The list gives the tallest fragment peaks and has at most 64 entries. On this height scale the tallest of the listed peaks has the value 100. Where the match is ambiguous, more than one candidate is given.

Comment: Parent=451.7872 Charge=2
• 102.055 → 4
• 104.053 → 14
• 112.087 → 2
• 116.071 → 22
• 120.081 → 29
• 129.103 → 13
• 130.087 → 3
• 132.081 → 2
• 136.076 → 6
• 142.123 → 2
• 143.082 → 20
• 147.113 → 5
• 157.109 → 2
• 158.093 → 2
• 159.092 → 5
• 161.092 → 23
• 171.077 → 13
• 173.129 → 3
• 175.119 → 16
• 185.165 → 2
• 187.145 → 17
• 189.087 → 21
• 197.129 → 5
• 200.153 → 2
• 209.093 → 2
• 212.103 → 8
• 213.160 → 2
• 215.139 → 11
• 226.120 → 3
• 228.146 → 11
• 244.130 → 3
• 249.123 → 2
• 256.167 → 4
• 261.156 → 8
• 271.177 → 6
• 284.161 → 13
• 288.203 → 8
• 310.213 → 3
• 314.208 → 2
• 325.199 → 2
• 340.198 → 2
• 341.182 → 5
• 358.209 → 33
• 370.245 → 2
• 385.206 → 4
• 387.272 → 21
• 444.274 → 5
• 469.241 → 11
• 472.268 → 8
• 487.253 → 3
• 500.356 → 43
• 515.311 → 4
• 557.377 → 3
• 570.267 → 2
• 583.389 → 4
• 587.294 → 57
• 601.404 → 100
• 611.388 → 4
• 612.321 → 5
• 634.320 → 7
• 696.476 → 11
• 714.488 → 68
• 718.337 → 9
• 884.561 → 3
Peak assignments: 175.119 [y1 +R], 288.203 [y2 +L], 387.272 [y3 +V], 500.356 [y4 +L], 601.404 [y5 +T], 714.488 [y6 +L], 189.087 [b2 +ST], 157.109 [y1-H2O], 158.093 [y1-NH3], 271.177 [y2-NH3], 370.245 [y3-NH3], 583.389 [y5-H2O], 696.476 [y6-H2O], 171.077 [b2-H2O], 284.161 [b3-H2O], 385.206 [b4-H2O], 161.092 [a2], 185.165 [LV-CO internal], 187.145 [TL-CO internal], 197.129 [TL-H2O internal], 213.160 [LV internal], 215.139 [TL internal], 314.208 [TLV internal], 112.087 [immonium R-NH3]
Candidate: STLTLVLR
Certainty: very high, 99%
Lower-ranked matches: none in contention
Error: +0.2 ppm
Explained intensity: 54%
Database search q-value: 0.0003
Protein: PIH1 N-terminal domain-containing protein (Tb10.389.0670, Q388W0)
Order taken from the database: S1-T2

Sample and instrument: Sample species: Trypanosoma brucei. Enzymatic digestion was performed using trypsin. Data were collected on Q Exactive. Note that fragments of known charge are reported as if singly charged.